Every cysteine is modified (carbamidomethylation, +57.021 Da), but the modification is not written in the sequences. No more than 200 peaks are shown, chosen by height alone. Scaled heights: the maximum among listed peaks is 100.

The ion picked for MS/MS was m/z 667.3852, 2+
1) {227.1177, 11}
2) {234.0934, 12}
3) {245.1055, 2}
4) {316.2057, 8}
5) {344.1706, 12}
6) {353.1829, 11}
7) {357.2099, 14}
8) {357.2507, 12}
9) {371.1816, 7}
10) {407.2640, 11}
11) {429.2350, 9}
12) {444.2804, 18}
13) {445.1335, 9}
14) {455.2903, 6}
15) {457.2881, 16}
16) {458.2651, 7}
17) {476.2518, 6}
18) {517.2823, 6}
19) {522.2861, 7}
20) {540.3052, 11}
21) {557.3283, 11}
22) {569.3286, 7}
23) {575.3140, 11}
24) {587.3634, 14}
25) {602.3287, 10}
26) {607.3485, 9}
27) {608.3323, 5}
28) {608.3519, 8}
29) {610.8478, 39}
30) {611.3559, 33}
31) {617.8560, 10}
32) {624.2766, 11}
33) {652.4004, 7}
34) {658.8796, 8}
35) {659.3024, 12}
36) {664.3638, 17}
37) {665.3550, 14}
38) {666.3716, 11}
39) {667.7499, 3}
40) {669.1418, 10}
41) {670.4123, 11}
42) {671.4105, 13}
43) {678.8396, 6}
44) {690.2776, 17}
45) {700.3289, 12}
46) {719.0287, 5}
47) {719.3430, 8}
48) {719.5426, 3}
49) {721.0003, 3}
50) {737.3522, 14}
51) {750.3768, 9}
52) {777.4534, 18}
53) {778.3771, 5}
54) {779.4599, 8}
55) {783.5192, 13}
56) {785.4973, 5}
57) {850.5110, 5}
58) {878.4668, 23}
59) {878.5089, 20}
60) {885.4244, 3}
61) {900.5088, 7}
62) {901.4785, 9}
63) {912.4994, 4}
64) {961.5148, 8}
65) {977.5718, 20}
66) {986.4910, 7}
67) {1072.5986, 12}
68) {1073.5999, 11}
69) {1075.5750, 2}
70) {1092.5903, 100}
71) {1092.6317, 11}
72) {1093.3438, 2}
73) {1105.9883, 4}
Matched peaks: 1092.5903 is y10 | 610.8478 is y11^2 | 977.5718 is y9 | 878.5089 is y8 | 444.2804 is y4 | 777.4534 is y7 | 664.3638 is y6 | 357.2099 is b3 | 357.2507 is y3 | 1072.5986 is b10-H2O | 540.3052 is b5-NH3 | 1073.5999 is b10-H2O iso1 | 557.3283 is b5 | 670.4123 is b6 | 602.3287 is y11-NH3^2 | 429.2350 is internal-N[Deamidated]VTL | 607.3485 is y5 | 658.8796 is parent-NH3^2 | 652.4004 is b6-H2O | 1075.5750 is y10-NH3
Likeliest peptide: LKN[Deamidated]VTLGYSLPK
Estimated confidence: very high
Competing matches: none close
Modified residues: deamidation on N3
Chemical formula: C62H104N14O18
Monoisotopic mass: 1332.7653 Da
Explained intensity: 43%
Bonds covered: 9 of 11
Observed mass: 1332.756 Da

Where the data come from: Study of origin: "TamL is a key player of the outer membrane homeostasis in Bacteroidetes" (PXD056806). Source species: Flavobacterium johnsoniae. Sample conditions: medium: CYE medium. Protease: trypsin. The measurements were made on timsTOF Pro.